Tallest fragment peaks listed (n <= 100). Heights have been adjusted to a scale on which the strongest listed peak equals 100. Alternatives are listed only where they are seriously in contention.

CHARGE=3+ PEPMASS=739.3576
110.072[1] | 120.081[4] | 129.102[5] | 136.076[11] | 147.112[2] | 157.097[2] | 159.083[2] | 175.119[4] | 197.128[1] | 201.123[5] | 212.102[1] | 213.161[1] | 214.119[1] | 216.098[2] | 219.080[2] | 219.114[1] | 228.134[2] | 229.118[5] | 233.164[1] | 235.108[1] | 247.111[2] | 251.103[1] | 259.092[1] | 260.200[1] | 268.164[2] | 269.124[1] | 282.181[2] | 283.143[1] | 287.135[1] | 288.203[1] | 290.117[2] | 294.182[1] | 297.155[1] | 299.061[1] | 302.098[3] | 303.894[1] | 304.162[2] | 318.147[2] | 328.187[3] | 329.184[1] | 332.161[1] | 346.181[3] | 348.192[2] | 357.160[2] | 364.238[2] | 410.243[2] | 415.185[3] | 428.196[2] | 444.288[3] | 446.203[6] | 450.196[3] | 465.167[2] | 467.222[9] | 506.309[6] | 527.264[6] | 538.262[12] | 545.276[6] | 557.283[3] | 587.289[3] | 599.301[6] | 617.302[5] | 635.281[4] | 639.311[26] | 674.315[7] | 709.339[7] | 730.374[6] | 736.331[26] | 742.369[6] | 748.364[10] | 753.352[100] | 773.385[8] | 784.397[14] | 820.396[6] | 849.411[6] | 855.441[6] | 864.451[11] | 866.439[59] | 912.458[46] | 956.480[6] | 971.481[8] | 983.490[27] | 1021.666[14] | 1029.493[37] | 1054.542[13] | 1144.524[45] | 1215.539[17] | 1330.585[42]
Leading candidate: GVASMVEVIDADYINTAYER
Confidence in the match: 0.99
PTMs: none; Precursor mass error: +1.9 ppm; Share of listed intensity explained: 66%; Protein: Enoyl reductase (ER) domain-containing protein (PPAR00522_LOCUS9525, A0A7S0UZI6); Residues: 390-409; Order not fixed by the main ion series: G1-V2, S4-M5, D10-A11
Fragment ions: 175.119 (y1), 304.162 (y2), 467.222 (y3), 538.262 (y4), 639.311 (y5), 753.352 (y6), 866.439 (y7), 1029.493 (y8), 1144.524 (y9), 1330.585 (y11), 157.097 (b2), 228.134 (b3), 446.203 (b5), 545.276 (b6), 674.315 (b7), 773.385 (b8), 287.135 (y2-17), 450.196 (y3-17), 736.331 (y6-17), 849.411 (y7-17), 297.155 (b4-18), 428.196 (b5-18), 527.264 (b6-18), 983.490 (b10-18), 129.102 (a2), 201.123 (internal-VE-28), 213.161 (internal-VI), 216.098 (internal-NT), 219.080 (internal-SM), 229.118 (internal-VE), 235.108 (internal-AY), 290.117 (internal-ASM), 302.098 (internal-DAD), 318.147 (internal-SMV), 328.187 (internal-VEV), 329.184 (internal-INT), 136.076 (immonium Y)

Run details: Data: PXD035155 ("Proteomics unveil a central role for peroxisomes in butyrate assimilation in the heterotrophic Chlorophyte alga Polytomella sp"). Organism(s): Polytomella sp. SAG 198.80. Sample conditions: strain: SAG 198.80; material: cells; medium: HBP medium with butyrate (1 gC/L); time: exponential growth phase. Peptides were generated by digestion with trypsin. Note that the instrument was Q Exactive HF.